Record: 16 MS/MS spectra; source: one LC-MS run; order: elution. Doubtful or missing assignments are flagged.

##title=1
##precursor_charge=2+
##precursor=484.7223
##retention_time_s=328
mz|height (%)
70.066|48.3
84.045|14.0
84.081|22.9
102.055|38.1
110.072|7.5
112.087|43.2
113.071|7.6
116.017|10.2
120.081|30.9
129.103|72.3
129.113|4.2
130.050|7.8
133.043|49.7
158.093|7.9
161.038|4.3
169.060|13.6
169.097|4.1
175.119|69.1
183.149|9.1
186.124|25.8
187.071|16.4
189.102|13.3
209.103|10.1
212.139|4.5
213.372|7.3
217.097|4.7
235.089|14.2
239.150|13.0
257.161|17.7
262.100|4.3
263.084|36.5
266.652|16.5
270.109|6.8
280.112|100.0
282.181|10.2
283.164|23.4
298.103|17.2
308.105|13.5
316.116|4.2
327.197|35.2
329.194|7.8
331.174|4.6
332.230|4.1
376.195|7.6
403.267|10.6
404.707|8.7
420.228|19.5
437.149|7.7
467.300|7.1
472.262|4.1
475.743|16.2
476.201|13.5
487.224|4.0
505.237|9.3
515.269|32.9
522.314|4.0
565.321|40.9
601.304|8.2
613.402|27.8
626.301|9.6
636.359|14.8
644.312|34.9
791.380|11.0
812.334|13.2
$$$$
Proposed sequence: C(cam)FESNRR
Probability correct: 50%
Identified fragments:
175.119	y1
266.652	y4++
331.174	y5++
404.707	y6++
308.105	b2
437.149	b3
158.093	y1-NH3
515.269	y4-NH3
644.312	y5-NH3
791.380	y6-NH3
133.043	a1
280.112	a2
487.224	int(ESNR)
84.045	immonium E-H2O
102.055	immonium E
112.087	immonium R-NH3
120.081	immonium F
129.113	immonium R

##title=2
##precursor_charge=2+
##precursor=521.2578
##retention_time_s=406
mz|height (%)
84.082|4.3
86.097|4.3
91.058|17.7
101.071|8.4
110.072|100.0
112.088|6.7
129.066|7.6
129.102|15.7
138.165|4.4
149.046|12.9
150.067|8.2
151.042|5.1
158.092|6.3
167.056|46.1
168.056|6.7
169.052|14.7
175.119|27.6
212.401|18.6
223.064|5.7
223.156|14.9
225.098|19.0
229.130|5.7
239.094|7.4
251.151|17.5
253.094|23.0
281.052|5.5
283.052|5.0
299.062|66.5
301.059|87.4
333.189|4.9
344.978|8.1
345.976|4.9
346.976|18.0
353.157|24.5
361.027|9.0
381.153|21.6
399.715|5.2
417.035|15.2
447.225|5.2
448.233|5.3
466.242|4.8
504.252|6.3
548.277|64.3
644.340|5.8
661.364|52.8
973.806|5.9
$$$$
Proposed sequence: no confident match

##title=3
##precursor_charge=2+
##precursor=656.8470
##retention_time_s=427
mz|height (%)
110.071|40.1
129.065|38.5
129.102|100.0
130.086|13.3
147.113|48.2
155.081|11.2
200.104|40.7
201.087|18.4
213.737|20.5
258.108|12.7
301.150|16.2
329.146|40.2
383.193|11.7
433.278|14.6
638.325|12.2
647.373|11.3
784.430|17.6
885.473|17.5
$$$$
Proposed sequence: AGAEVTHVDASKK
Probability correct: 99%
Precursor error: +0.9 ppm | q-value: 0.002 | Protein match: 23S rRNA (Cytosine1962-C5)-methyltransferase (SAMN04488557_2420, A0A1I7NJQ1)
Identified fragments:
147.113	y1
433.278	y4
647.373	y6
784.430	y7
885.473	y8
129.065	b2
200.104	b3
329.146	b4
383.193	b8++
129.102	y1-H2O
130.086	y1-NH3
301.150	a4
201.087	int(AE)
258.108	int(GAE)
110.071	immonium H

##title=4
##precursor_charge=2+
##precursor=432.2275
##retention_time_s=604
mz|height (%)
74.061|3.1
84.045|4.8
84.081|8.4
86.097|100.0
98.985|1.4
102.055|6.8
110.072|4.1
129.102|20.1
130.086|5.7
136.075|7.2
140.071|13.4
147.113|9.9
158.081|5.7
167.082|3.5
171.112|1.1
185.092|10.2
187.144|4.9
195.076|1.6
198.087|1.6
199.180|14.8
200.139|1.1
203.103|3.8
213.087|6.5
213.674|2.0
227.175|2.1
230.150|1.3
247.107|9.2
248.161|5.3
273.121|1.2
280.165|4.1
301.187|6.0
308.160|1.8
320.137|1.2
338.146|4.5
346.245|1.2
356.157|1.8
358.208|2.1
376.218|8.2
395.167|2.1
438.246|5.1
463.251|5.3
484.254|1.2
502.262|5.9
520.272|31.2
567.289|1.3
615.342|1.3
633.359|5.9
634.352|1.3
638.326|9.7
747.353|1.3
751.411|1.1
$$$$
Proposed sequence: ETLGSAGTK
Probability correct: 98%
Precursor error: +1.0 ppm | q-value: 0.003 | Protein match: Translation initiation factor IF-2 (infB, A0A1I7NTP5)
Identified fragments:
147.113	y1
248.161	y2
376.218	y4
463.251	y5
520.272	y6
633.359	y7
129.102	y1-H2O
130.086	y1-NH3
230.150	y2-H2O
358.208	y4-H2O
502.262	y6-H2O
615.342	y7-H2O
213.087	b2-H2O
102.055	a1
203.103	a2
171.112	int(LG)
273.121	int(GSAG)
74.061	immonium T
84.045	immonium E-H2O
84.081	immonium K-NH3
86.097	immonium L/I

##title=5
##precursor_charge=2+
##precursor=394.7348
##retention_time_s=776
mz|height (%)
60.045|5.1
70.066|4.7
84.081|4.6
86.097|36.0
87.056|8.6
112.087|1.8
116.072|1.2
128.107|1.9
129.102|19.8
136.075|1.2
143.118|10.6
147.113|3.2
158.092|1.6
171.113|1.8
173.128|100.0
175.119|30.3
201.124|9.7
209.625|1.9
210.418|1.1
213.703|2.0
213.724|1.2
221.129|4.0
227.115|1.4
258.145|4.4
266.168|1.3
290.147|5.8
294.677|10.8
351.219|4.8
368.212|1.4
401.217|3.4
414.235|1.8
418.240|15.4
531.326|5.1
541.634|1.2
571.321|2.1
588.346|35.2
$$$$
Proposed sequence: ISGIDKR
Probability correct: 20%
Next best: ISGLDKR (prob. 20%)
Mass alone cannot separate the I and L versions.
Identified fragments under the best match:
175.119	y1
418.240	y3
531.326	y4
266.168	y4++
588.346	y5
294.677	y5++
201.124	b2
258.145	b3
158.092	y1-NH3
401.217	y3-NH3
571.321	y5-NH3
173.128	a2
143.118	int(GI-CO)
171.113	int(GI)
414.235	int(GIDK)
60.045	immonium S
84.081	immonium K-NH3
86.097	immonium L/I
112.087	immonium R-NH3

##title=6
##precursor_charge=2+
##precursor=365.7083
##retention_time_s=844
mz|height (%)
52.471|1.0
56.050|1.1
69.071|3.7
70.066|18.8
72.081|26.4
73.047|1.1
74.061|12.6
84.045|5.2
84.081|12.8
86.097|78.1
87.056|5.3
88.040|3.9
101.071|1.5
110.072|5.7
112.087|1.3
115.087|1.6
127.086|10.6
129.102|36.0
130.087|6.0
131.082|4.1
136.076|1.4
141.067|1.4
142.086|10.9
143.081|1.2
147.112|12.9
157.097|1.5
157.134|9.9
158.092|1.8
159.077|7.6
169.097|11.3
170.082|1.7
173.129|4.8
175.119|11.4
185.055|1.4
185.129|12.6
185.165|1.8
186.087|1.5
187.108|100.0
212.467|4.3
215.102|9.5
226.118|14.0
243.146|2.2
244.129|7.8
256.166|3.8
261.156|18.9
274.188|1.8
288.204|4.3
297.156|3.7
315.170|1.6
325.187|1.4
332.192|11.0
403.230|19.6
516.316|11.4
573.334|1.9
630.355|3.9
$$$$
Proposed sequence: DVIAANK
Probability correct: 90%
Precursor error: -0.1 ppm | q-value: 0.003 | Protein match: Branched-chain-amino-acid aminotransferase (ilvE, A0A1I7MYP2)
Identified fragments:
147.112	y1
261.156	y2
332.192	y3
403.230	y4
516.316	y5
215.102	b2
129.102	y1-H2O
130.087	y1-NH3
243.146	y2-H2O
244.129	y2-NH3
88.040	a1
187.108	a2
115.087	int(AA-CO)
143.081	int(AA)
157.134	int(IA-CO)
158.092	int(AN-CO)
185.129	int(IA)
186.087	int(AN)
256.166	int(IAA)
72.081	immonium V
84.081	immonium K-NH3
86.097	immonium L/I
87.056	immonium N

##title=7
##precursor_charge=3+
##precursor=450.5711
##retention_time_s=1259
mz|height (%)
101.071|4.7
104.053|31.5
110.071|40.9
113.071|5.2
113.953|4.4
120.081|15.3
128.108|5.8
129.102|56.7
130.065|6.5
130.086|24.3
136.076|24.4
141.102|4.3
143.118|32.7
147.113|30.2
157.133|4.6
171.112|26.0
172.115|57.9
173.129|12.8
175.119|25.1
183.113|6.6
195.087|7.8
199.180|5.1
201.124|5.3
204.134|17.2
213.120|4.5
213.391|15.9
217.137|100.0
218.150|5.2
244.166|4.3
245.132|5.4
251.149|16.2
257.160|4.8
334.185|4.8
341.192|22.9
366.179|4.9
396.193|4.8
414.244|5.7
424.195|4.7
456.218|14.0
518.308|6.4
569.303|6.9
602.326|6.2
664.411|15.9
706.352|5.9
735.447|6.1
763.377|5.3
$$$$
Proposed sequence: MIIGTAGHIDHGK
Probability correct: 99%
Precursor error: -0.5 ppm | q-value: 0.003 | Protein match: Selenocysteine-specific elongation factor (HYPDE_25543, N0B1F6)
Identified fragments:
147.113	y1
204.134	y2
341.192	y3
456.218	y4
569.303	y5
706.352	y6
763.377	y7
245.132	b2
129.102	y1-H2O
130.086	y1-NH3
217.137	a2
143.118	int(IG-CO)
171.112	int(IG)
195.087	int(GH)
251.149	int(HI)
104.053	immonium M
110.071	immonium H

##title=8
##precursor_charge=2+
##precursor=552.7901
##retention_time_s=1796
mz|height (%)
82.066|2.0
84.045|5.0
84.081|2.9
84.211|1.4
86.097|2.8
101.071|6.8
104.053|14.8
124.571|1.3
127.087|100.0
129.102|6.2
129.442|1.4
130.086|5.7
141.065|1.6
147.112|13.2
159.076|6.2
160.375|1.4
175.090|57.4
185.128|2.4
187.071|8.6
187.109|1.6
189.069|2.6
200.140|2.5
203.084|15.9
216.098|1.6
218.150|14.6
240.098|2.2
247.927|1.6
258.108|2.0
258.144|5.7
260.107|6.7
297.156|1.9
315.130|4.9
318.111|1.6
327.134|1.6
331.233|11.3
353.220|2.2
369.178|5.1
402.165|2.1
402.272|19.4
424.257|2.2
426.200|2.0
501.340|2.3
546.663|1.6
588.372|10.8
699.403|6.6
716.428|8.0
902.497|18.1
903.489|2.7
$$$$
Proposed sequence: AMGEQAVALSK
Probability correct: 85%
Precursor error: +1.0 ppm | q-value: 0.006
Identified fragments:
147.112	y1
588.372	y6
716.428	y7
902.497	y9
203.084	b2
260.107	b3
129.102	y1-H2O
130.086	y1-NH3
699.403	y7-NH3
175.090	a2
315.130	int(GEQ)
318.111	int(MGE)
84.045	immonium E-H2O
84.081	immonium K-NH3
86.097	immonium L/I
101.071	immonium Q
104.053	immonium M

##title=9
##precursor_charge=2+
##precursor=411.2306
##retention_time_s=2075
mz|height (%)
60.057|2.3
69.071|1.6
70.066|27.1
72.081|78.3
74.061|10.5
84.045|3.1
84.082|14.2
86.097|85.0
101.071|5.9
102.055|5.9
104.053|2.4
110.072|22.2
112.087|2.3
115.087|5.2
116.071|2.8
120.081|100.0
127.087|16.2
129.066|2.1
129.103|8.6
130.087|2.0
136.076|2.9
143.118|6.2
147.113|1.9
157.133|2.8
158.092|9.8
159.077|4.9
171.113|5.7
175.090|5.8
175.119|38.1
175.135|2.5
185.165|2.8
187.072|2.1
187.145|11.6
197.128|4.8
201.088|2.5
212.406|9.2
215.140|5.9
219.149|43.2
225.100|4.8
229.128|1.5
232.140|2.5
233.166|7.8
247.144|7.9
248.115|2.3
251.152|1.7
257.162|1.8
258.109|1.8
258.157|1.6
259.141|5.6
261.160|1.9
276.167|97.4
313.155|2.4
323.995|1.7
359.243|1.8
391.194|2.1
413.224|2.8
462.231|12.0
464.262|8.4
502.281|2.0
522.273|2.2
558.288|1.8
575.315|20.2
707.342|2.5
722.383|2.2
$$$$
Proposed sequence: VFLADTR
Probability correct: 90%
Precursor error: +2.9 ppm | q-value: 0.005 | Protein match: Uncharacterized protein (SAMN04488557_0006, A0A1I7MTE8)
Identified fragments:
175.119	y1
276.167	y2
391.194	y3
462.231	y4
575.315	y5
722.383	y6
247.144	b2
158.092	y1-NH3
258.157	y2-H2O
259.141	y2-NH3
558.288	y5-NH3
219.149	a2
159.077	int(AD-CO)
187.072	int(AD)
233.166	int(FL-CO)
261.160	int(FL)
72.081	immonium V
74.061	immonium T
86.097	immonium L/I
112.087	immonium R-NH3
120.081	immonium F

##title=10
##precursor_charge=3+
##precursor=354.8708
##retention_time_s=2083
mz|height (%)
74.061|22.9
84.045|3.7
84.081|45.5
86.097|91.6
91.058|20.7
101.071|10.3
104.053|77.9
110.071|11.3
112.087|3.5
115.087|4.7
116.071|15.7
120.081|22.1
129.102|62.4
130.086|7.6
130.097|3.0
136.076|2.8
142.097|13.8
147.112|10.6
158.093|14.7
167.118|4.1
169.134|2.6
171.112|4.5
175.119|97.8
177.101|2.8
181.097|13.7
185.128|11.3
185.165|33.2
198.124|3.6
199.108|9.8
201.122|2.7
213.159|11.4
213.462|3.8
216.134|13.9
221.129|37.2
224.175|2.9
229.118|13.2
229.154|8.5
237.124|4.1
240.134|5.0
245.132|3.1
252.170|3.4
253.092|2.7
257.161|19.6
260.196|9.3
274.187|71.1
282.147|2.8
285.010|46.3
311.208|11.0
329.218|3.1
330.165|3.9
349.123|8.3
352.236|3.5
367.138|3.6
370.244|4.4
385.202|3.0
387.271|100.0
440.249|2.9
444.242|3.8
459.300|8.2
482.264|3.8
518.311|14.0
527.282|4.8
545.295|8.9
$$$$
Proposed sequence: no reliable match

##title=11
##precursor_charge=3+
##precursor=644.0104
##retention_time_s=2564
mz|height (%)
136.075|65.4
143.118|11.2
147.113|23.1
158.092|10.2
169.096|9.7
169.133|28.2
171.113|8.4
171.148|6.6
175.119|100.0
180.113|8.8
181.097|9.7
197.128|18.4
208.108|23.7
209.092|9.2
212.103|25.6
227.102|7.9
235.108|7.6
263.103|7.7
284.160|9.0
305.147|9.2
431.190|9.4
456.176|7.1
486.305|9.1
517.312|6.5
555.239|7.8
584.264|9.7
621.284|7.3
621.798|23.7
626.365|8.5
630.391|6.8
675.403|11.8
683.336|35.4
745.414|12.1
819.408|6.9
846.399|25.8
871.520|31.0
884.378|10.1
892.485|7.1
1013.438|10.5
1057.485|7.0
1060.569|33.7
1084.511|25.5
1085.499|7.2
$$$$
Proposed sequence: no reliable match

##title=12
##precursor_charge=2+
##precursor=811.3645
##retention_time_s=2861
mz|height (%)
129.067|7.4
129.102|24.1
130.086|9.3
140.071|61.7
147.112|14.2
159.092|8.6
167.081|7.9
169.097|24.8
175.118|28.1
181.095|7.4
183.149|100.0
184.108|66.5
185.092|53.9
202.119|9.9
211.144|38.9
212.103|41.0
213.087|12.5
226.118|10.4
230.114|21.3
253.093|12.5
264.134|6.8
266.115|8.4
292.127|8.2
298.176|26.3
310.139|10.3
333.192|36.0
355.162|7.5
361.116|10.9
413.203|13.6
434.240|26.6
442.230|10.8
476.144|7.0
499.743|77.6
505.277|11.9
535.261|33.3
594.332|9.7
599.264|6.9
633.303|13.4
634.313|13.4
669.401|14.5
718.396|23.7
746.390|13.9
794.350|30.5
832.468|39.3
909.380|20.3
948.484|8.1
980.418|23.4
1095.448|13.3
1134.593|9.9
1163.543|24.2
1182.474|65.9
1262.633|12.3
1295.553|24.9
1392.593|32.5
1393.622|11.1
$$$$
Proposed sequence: no peptide assigned

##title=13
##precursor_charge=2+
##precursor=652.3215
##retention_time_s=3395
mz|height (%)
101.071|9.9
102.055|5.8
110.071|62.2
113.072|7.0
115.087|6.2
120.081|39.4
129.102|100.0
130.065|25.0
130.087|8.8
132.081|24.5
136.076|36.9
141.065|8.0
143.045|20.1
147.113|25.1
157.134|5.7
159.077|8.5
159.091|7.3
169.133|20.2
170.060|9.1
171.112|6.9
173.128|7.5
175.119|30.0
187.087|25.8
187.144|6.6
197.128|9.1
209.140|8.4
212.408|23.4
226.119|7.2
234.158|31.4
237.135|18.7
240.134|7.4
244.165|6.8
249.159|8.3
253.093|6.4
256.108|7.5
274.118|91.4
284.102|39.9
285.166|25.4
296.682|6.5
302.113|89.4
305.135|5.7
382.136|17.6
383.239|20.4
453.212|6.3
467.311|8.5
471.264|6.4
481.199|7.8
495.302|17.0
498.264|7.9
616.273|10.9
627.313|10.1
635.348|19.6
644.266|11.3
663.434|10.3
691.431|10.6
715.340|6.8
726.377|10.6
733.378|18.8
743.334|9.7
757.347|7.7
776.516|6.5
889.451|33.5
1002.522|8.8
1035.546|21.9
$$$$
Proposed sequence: DWLYVEDHVK
Probability correct: 95%
Precursor error: +3.1 ppm | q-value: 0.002 | Protein match: dTDP-glucose 4,6-dehydratase (SAMN04488557_0504, A0A1I7MVU5)
Identified fragments:
147.113	y1
383.239	y3
498.264	y4
627.313	y5
726.377	y6
1002.522	y8
302.113	b2
129.102	y1-H2O
130.087	y1-NH3
284.102	b2-H2O
274.118	a2
382.136	int(EDH)
102.055	immonium E
110.071	immonium H
136.076	immonium Y
159.091	immonium W

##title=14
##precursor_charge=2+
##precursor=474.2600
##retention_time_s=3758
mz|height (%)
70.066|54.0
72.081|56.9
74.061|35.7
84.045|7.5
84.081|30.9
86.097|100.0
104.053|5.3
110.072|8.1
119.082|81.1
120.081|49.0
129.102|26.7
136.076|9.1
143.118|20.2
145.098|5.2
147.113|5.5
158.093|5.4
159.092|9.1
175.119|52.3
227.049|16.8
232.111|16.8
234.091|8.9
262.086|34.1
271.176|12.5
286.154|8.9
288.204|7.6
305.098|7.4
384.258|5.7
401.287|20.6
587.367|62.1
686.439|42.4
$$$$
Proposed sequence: TC(cam)VWLLR
Probability correct: 95%
Precursor error: -0.4 ppm | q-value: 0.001
Identified fragments:
175.119	y1
288.204	y2
401.287	y3
587.367	y4
686.439	y5
262.086	b2
158.093	y1-NH3
271.176	y2-NH3
384.258	y3-NH3
74.061	a1
234.091	a2
286.154	int(VW)
72.081	immonium V
86.097	immonium L/I
159.092	immonium W

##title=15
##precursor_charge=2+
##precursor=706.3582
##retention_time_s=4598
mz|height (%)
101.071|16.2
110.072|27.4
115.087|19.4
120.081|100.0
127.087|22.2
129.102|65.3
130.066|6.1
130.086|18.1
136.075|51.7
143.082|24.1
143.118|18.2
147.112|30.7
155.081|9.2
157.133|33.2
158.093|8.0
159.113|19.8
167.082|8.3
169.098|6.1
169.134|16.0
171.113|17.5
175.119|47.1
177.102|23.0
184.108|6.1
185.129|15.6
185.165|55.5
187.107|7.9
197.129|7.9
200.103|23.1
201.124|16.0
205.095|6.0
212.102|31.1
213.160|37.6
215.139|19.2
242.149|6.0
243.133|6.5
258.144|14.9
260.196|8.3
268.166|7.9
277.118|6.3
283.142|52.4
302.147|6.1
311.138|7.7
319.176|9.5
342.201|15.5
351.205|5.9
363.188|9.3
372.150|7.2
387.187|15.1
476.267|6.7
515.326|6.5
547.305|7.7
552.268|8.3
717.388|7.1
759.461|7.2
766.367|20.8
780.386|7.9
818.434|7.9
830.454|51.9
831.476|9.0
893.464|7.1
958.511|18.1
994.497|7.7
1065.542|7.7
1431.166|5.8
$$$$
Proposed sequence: AAGFATLEVFEEK
Probability correct: 95%
Precursor error: -0.9 ppm | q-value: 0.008
Identified fragments:
147.112	y1
552.268	y4
780.386	y6
893.464	y7
994.497	y8
1065.542	y9
143.082	b2
200.103	b3
129.102	y1-H2O
130.086	y1-NH3
258.144	y2-H2O
387.187	y3-H2O
115.087	a2
342.201	int(LEV)
120.081	immonium F

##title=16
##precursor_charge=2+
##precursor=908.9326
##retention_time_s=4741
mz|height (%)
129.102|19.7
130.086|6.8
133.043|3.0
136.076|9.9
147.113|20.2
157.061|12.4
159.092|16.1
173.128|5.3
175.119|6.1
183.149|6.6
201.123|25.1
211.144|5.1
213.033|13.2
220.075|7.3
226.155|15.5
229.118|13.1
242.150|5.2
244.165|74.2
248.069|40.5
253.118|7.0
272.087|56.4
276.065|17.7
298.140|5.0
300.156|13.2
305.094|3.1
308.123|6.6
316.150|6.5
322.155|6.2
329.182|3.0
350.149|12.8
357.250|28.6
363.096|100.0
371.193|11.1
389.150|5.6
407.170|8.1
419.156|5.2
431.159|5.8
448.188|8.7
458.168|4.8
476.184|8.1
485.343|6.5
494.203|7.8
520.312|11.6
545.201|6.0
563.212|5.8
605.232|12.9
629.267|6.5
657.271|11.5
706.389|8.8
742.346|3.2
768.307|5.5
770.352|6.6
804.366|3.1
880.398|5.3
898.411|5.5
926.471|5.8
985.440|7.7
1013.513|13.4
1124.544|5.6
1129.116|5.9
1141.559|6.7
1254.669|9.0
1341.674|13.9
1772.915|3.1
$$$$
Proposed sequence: unknown

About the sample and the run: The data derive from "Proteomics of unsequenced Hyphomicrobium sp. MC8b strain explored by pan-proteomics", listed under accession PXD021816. Sample from Hyphomicrobium sp. MC8b. Sample details: strain: MC8b; material: cells; medium: mineral minimal medium; time: exponential phase; genome: PRJEB40967. Digestion of the proteins employed trypsin. Instrument = Q Exactive HF.